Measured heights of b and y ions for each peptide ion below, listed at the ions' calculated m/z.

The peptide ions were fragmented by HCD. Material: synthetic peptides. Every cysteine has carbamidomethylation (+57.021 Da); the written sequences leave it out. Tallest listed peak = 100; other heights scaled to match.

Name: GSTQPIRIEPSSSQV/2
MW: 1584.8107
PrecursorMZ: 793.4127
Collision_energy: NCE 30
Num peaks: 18
145.061 2 b(2)
246.145 21 y(2)
333.177 8 y(3)
374.167 5 b(4)
420.209 3 y(4)
540.296 4 b(10)^2
604.294 48 y(6)
627.328 4 b(12)^2
670.844 5 b(13)^2
734.873 5 b(14)^2
740.405 10 b(7)
853.489 11 b(8)
982.532 100 b(9)
1002.521 9 y(9)
1166.616 16 b(11)
1212.658 62 y(11)
1253.648 17 b(12)
1340.680 26 b(13)

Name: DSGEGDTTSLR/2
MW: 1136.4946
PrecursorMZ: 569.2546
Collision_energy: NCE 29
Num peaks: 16
175.119 5 y(1)
203.066 15 b(2)
260.088 8 b(3)
288.203 3 y(2)
375.235 11 y(3)
389.130 8 b(4)
446.152 2 b(5)
468.225 3 y(9)^2
476.283 15 y(4)
511.741 2 y(10)^2
561.179 1 b(6)
577.330 31 y(5)
692.357 16 y(6)
749.379 100 y(7)
878.421 15 y(8)
935.443 34 y(9)

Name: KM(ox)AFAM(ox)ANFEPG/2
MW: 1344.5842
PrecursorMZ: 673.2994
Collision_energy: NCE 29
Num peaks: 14
173.092 100 y(2)
302.135 1 y(3)
356.661 3 b(6)^2
392.180 2 b(7)^2
449.203 7 y(4)
494.243 3 b(4)
522.736 15 b(9)^2
565.280 3 b(5)
587.257 1 b(10)^2
712.316 5 b(6)
783.353 3 b(7)
897.396 8 b(8)
1044.464 4 b(9)
1173.507 21 b(10)

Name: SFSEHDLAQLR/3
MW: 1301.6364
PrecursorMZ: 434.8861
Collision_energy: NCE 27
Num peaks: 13
175.119 5 y(1)
235.108 12 b(2)
288.203 6 y(2)
416.262 13 y(3)
426.738 70 y(7)^2
487.299 22 y(4)
491.259 5 y(8)^2
534.775 100 y(9)^2
600.383 17 y(5)
608.309 20 y(10)^2
703.268 2 b(6)
715.410 30 y(6)
852.469 8 y(7)

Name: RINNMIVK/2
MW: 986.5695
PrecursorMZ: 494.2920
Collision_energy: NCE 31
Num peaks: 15
147.113 50 y(1)
246.181 42 y(2)
249.643 4 b(4)^2
315.163 11 b(5)^2
359.265 3 y(3)
371.705 5 b(6)^2
384.235 2 b(3)
421.239 1 b(7)^2
490.306 1 y(4)
498.278 65 b(4)
629.319 92 b(5)
718.392 1 y(6)
742.403 100 b(6)
831.476 2 y(7)
841.471 47 b(7)

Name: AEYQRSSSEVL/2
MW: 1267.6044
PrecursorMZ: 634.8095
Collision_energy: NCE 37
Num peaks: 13
132.102 13 y(1)
201.087 15 b(2)
231.170 12 y(2)
364.150 2 b(3)
648.310 6 b(5)
735.342 2 b(6)
777.410 3 y(7)
822.374 5 b(7)
905.469 5 y(8)
909.406 16 b(8)
1038.449 100 b(9)
1068.532 11 y(9)
1137.517 6 b(10)

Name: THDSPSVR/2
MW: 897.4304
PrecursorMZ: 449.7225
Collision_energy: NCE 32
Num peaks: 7
175.119 16 y(1)
239.114 48 b(2)
354.141 14 b(3)
399.199 44 y(7)^2
458.272 17 y(4)
545.304 66 y(5)
660.331 100 y(6)

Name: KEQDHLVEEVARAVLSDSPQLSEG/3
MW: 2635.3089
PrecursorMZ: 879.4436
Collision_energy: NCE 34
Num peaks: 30
205.082 10 y(2)
258.145 2 b(2)
292.114 18 y(3)
319.648 3 b(5)^2
376.190 6 b(6)^2
386.203 2 b(3)
405.198 6 y(4)
425.725 4 b(7)^2
490.246 4 b(8)^2
501.230 20 b(4)
554.767 7 b(9)^2
604.301 3 b(10)^2
630.309 9 y(6)
638.289 13 b(5)
717.341 2 y(7)
717.870 8 b(12)^2
751.373 16 b(6)
753.389 14 b(13)^2
802.923 38 b(14)^2
850.442 10 b(7)
859.465 43 b(15)^2
902.981 11 b(16)^2
960.495 55 b(17)^2
979.484 5 b(8)
1004.011 100 b(18)^2
1052.537 8 b(19)^2
1116.566 51 b(20)^2
1173.108 7 b(21)^2
1207.595 4 b(10)
1216.624 3 b(22)^2

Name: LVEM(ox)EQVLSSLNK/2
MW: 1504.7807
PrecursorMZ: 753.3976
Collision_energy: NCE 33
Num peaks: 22
147.113 18 y(1)
213.160 69 b(2)
261.156 57 y(2)
342.202 20 b(3)
374.240 19 y(3)
461.272 44 y(4)
489.238 11 b(4)
548.304 100 y(5)
582.800 6 y(10)^2
618.280 7 b(5)
647.321 4 y(11)^2
661.388 98 y(6)
696.856 2 y(12)^2
746.339 16 b(6)
760.456 48 y(7)
845.407 11 b(7)
888.515 30 y(8)
958.491 3 b(8)
1017.557 40 y(9)
1164.593 19 y(10)
1293.635 29 y(11)
1392.704 3 y(12)